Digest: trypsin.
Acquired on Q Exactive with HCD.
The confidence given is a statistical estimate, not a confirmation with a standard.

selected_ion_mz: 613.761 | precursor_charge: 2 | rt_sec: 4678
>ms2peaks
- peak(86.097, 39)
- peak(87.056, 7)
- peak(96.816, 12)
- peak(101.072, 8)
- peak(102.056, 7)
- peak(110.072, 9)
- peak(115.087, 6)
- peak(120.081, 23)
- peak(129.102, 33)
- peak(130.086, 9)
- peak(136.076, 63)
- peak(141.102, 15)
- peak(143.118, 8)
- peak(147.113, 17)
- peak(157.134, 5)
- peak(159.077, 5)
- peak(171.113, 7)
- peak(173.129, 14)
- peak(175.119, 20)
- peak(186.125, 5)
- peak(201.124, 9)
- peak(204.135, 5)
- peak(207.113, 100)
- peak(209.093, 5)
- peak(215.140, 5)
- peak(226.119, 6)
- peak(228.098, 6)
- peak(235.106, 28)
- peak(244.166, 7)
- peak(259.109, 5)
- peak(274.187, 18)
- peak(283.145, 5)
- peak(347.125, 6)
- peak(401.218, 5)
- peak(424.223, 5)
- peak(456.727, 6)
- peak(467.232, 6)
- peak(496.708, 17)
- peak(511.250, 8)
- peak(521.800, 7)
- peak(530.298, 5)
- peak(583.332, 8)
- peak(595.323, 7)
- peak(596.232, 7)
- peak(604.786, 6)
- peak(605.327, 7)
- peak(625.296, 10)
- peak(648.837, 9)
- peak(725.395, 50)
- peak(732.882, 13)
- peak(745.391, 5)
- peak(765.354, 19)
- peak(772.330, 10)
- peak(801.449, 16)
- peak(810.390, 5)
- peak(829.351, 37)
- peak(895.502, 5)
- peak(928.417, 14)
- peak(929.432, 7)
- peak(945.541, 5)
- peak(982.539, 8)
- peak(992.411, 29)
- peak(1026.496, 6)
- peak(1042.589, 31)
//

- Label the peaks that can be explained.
    147.113 y1 +K
  424.223 y3 +NY
  511.250 y4 +S
  625.296 y5 +N
  772.330 y6 +M[Oxidation]
  829.351 y7 +G
  992.411 y8 +Y
  496.708 y8++
  235.106 b2 +SF
  129.102 y1-H2O
  130.086 y1-NH3
  765.354 y7-CH4SO
  928.417 y8-CH4SO
  207.113 a2
  87.056 immonium N
  120.081 immonium F
  136.076 immonium Y

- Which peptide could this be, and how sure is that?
  SFYGM[Oxidation]NSNYK
How sure: 0.99

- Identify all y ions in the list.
  y1, y3, y4, y5, y6, y7 and y8.

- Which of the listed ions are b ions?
  b2.

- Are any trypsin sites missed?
  None were missed.